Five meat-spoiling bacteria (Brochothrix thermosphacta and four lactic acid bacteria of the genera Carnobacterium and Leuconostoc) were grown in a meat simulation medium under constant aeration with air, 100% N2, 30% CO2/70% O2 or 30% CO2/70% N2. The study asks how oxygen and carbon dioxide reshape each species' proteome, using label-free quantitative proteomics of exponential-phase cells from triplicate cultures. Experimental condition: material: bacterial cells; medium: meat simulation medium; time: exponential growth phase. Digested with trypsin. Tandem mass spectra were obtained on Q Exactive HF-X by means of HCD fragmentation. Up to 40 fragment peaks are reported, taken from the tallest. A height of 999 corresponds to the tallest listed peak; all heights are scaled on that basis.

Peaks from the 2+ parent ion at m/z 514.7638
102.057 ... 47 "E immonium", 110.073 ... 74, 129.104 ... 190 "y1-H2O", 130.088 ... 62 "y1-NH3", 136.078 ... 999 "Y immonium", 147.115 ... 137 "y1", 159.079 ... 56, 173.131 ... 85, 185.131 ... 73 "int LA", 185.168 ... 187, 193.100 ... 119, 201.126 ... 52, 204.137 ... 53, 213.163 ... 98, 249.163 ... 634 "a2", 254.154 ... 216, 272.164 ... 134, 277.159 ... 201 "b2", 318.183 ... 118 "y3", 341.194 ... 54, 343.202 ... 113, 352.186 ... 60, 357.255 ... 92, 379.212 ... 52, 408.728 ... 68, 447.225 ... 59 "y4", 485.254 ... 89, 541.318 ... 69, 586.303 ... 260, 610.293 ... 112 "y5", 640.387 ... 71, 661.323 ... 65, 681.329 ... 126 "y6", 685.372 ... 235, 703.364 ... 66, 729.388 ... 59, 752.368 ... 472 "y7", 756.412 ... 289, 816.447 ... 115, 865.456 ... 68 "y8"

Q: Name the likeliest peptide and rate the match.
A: YLAAYEGNK
P(correct): 99%

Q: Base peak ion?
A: The signal at m/z 136.078 corresponds to Y immonium, namely the immonium ion of tyrosine.